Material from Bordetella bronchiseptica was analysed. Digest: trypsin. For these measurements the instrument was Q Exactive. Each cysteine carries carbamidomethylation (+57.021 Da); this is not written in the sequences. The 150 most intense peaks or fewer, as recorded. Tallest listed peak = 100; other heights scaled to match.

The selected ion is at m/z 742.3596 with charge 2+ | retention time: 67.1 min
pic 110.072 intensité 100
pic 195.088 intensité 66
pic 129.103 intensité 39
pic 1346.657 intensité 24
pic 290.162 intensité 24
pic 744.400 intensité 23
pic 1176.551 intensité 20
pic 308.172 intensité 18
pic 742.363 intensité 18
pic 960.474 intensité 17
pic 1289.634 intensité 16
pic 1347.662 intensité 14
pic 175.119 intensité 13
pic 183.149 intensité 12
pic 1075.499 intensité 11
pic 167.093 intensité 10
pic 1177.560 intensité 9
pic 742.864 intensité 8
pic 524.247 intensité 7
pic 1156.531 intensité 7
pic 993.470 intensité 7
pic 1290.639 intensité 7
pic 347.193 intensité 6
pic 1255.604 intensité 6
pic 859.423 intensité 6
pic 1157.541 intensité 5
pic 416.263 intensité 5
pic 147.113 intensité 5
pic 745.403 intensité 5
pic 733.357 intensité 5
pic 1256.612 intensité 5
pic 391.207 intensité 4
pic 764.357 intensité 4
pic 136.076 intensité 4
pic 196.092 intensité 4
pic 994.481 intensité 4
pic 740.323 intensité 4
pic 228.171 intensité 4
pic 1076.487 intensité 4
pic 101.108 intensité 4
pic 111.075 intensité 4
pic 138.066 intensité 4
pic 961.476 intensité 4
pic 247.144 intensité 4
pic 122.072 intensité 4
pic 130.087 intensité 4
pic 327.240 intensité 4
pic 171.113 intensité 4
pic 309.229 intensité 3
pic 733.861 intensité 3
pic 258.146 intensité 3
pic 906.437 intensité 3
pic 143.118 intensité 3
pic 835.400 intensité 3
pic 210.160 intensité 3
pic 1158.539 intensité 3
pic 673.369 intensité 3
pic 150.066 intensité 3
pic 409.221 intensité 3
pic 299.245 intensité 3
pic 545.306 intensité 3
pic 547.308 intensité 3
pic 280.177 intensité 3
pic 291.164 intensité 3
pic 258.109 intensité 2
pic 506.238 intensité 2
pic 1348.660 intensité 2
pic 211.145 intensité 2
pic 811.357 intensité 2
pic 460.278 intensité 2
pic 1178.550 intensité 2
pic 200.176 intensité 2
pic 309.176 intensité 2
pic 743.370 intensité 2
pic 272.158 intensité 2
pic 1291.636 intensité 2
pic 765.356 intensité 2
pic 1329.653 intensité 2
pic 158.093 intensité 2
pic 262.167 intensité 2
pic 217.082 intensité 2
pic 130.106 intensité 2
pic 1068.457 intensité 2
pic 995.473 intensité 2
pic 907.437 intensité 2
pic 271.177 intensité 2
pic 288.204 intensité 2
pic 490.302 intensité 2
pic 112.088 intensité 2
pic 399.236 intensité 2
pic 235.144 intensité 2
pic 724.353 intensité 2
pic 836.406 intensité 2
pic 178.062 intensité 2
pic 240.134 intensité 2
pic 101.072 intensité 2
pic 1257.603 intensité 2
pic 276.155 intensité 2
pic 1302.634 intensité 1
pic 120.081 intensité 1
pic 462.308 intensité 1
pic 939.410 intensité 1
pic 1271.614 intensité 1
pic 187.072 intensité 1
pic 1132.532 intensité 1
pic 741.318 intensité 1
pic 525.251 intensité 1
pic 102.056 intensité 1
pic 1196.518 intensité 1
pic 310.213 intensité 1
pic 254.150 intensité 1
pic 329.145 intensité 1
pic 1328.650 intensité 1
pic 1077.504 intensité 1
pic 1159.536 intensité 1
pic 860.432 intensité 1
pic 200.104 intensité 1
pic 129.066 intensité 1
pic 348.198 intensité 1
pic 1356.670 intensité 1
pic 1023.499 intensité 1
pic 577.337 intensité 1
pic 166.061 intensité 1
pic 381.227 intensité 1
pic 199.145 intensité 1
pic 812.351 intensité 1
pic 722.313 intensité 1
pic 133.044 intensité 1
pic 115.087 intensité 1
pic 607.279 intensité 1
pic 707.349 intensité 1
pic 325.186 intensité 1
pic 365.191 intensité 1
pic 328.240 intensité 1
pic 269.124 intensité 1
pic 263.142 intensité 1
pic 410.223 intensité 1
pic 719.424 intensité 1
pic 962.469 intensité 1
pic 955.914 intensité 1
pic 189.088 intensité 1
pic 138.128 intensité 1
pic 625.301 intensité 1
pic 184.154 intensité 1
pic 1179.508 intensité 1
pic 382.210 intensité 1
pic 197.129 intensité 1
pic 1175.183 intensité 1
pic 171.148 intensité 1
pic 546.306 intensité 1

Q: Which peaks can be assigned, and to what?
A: 175.119 = y1 +R | 288.204 = y2 +I | 416.263 = y3 +Q | 545.306 = y4 +E | 673.369 = y5 +Q | 744.400 = y6 +A | 859.423 = y7 +D | 960.474 = y8 +T | 1075.499 = y9 +D | 1176.551 = y10 +T | 1289.634 = y11 +L | 1346.657 = y12 +G | 195.088 = b2 +HG | 308.172 = b3 +L | 409.221 = b4 +T | 524.247 = b5 +D | 625.301 = b6 +T | 740.323 = b7 +D | 811.357 = b8 +A | 939.410 = b9 +Q | 1068.457 = b10 +E | 1196.518 = b11 +Q | 158.093 = y1-NH3 | 271.177 = y2-NH3 | 399.236 = y3-NH3 | 1271.614 = y11-H2O | 1328.650 = y12-H2O | 290.162 = b3-H2O | 391.207 = b4-H2O | 506.238 = b5-H2O | 607.279 = b6-H2O | 722.313 = b7-H2O | 167.093 = a2 | 280.177 = a3 | 381.227 = a4 | 733.357 = p-H2O 2+ | 742.363 = p 2+ | 143.118 = internal GL-CO | 171.113 = internal GL | 187.072 = internal DA | 189.088 = internal TD-CO | 200.104 = internal AQ | 217.082 = internal TD | 258.109 = internal QE | 329.145 = internal AQE | 101.072 = imm(Q) | 102.056 = imm(E) | 110.072 = imm(H) | 112.088 = imm(R-NH3) | 111.075 = imm(H) iso1 | 196.092 = b2 iso1 | 291.164 = b3-H2O iso1 | 309.176 = b3 iso1 | 410.223 = b4 iso1 | 525.251 = b5 iso1 | 546.306 = y4 iso1 | 733.861 = p-H2O 2+ iso1 | 742.864 = p 2+ iso1 | 743.370 = p 2+ iso2 | 745.403 = y6 iso1 | 860.432 = y7 iso1 | 961.476 = y8 iso1 | 1177.560 = y10 iso1 | 1290.639 = y11 iso1 | 1291.636 = y11 iso2 | 1347.662 = y12 iso1 | 1348.660 = y12 iso2

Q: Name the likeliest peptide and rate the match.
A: HGLTDTDAQEQIR, 99%

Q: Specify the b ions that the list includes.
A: b2, b3, b4, b5, b6, b7, b8, b9, b10 and b11.